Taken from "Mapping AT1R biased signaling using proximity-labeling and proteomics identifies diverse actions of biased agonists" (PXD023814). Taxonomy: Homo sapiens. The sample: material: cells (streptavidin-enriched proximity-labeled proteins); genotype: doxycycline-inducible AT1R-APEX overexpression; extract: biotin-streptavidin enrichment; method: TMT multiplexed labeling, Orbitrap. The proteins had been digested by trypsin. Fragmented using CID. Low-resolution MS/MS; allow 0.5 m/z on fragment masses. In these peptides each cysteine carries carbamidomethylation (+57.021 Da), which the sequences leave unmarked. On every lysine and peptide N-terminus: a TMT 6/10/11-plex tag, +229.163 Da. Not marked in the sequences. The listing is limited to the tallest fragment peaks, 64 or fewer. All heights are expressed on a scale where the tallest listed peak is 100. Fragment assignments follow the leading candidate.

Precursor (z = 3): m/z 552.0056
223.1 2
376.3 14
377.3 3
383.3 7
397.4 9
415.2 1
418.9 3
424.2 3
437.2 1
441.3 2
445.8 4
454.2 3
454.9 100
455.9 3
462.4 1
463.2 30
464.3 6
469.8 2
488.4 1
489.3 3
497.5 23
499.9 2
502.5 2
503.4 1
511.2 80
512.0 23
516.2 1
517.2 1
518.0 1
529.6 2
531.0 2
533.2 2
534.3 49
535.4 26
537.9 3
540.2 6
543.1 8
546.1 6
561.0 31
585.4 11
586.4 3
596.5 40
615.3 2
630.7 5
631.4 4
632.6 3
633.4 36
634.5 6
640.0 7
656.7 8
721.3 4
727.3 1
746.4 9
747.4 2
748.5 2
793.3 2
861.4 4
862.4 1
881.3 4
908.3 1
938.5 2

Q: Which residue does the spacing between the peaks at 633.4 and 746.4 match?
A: Between the peaks lies a gap of 113.0, matching leucine or isoleucine (L/I), for which the residue mass is 113.1.

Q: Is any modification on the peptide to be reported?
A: No, there is none to report.

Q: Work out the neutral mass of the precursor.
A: The neutral mass is 1652.995 Da, from (m/z − 1.00728) × 3.

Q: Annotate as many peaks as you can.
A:
ion	m/z
b6^2+	454.9
b7^2+	511.2
y3	534.3
b9^2+	596.5
y4	633.4
b8^2+	561.0
y2	463.2
y1	376.3
b3	585.4
b5^2+	397.4
y5	746.4
b10^2+	640.0
y4 M+1	634.5
y2 M+1	464.3
y6	861.4
y1 M+1	377.3
b3 M+1	586.4
y5 M+1	747.4
y6 M+1	862.4

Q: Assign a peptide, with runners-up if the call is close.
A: LLEAHDIVASK - very likely, 90%

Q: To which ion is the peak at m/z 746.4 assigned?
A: m/z 746.4 is due to y5, that is, the last 5 residues (IVASK), charge 1+.

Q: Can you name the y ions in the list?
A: y1, y2, y3, y4, y5 and y6.

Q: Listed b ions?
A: b3, b5, b6, b7, b8, b9 and b10.